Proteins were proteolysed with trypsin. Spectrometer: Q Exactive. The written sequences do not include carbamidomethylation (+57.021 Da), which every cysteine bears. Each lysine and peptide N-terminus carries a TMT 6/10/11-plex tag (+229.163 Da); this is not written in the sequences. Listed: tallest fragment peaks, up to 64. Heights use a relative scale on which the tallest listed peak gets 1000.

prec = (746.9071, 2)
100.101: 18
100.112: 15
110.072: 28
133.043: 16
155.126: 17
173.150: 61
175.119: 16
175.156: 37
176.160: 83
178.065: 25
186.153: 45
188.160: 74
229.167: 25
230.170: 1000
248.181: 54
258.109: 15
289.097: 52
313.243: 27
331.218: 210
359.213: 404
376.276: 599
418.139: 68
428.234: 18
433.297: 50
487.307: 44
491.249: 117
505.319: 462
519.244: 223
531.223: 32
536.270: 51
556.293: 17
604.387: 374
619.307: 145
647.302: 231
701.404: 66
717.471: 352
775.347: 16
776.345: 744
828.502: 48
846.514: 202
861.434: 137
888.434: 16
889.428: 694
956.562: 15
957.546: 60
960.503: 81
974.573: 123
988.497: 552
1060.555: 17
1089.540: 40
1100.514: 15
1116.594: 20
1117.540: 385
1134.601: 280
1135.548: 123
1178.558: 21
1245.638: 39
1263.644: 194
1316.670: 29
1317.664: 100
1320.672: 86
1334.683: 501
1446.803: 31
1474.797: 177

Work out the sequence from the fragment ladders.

Precursor record: m/z 746.9071 | charge 2+ | neutral mass 1491.800 Da.

y-ion ladder, read starting at the C-terminus, from H2O plus a proton (19.018):
y1 376.276: +357.258 = K(+229.16)
y2 505.319: +129.043 = E
y3 604.387: +99.068 = V
y4 717.471: +113.084 = L/I
y5 846.514: +129.043 = E
y6 974.573: +128.059 = Q
y7 1134.601: +160.028 = C(+57.02)
Whole peptide (MH+) minus the last y ion: 358.21 = E with the terminal +229.16

b series, N-terminal end first, starting from the mass of a proton (1.007):
b1 359.213: +358.206 = E with the terminal +229.16
b2 519.244: +160.031 = C(+57.02)
b3 647.302: +128.058 = Q
b4 776.345: +129.043 = E
b5 889.428: +113.083 = L/I
b6 988.497: +99.069 = V
b7 1117.540: +129.043 = E
MH+ less water exceeds the last b ion by 357.26, corresponding to K(+229.16)

Assigned peptide ECQELVEK, theoretical mass 1491.801 Da. The ladders do not distinguish L from I.

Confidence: secure, 99%
Fragment ions: 133.04 immonium C(cam) | 230.17 cleaved tag | 258.11 QE internal | 289.10 CQ internal | 331.22 a1 | 359.21 b1 | 376.28 y1 | 418.14 CQE internal | 487.31 y2-H2O | 491.25 a2 | 505.32 y2 | 519.24 b2 | 531.22 CQEL internal | 604.39 y3 | 619.31 a3 | 647.30 b3 | 717.47 y4 | 776.35 b4 | 828.50 y5-H2O | 846.51 y5 | 861.43 a5 | 889.43 b5 | 956.56 y6-H2O | 957.55 y6-NH3 | 960.50 a6 | 974.57 y6 | 988.50 b6 | 1089.54 a7 | 1100.51 b7-NH3 | 1116.59 y7-H2O | 1117.54 b7 | 1134.60 y7